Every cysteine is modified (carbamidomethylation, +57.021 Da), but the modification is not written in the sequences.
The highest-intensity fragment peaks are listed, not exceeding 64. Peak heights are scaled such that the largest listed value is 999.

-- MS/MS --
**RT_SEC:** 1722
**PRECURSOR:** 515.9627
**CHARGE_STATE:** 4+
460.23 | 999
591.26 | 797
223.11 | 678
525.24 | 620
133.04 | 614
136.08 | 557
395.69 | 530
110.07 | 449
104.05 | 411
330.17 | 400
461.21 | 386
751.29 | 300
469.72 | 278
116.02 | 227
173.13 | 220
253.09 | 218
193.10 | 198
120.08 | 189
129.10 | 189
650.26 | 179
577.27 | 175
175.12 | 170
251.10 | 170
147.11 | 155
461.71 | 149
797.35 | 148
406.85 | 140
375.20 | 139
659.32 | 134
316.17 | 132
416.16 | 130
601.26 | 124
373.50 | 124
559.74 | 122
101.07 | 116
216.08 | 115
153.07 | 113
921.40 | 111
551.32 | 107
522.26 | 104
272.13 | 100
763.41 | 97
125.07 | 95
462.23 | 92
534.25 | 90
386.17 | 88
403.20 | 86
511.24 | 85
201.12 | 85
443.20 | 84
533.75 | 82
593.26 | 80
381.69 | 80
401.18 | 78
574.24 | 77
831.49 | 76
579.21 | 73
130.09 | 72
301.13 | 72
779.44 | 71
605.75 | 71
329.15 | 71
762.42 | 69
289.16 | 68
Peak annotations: 175.12 y1 | 289.16 y2 | 403.20 y3 | 460.23 y4 | 591.26 y5 | 751.29 y6 | 253.09 b2 | 522.26 b5 | 659.32 b6 | 330.17 b6 2+ | 395.69 b7 2+ | 921.40 b8 | 461.21 b8 2+ | 525.24 b9 2+ | 272.13 y2-NH3 | 386.17 y3-NH3 | 443.20 y4-NH3 | 574.24 y5-NH3 | 101.07 imm. Q | 104.05 imm. M | 110.07 imm. H | 133.04 imm. C(cam)
Possible sequences: {"HDVLGHMMQCTCMGNNR": "99%"}
PTMs: only the fixed ones
Formula: C79H129N29O26S5
Intensity explained: 53%
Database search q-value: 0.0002
From protein: Fibronectin (LOC100380696, A0ABM3D8R4)
Location: 497-513
Precursor neutral mass: 2059.822 Da
Residues the ladder does not order: H1-D2, V3-G5, C10-T11
Probably co-isolated: DYHYAVGYDSPMK (3+), giving 147.11 y1 | 375.20 y3 | 416.16 b3 | 577.27 y5 | 579.21 b4 | 650.26 b5 | 797.35 y7

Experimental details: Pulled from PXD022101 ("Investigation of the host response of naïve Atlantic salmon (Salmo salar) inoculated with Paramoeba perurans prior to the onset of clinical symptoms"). The sample derives from Salmo salar. Serum diluted in Tris/SDS buffer, reduced with DTT, FASP clean-up, iodoacetamide alkylation, trypsin digestion, C18 StageTip desalting; 60 min C18 nanoLC gradient, Q Exactive data-dependent top-12 HCD, label-free. The sample: material: blood serum. The peptides come from proteins digested with trypsin. Spectra were recorded on Q Exactive using HCD fragmentation.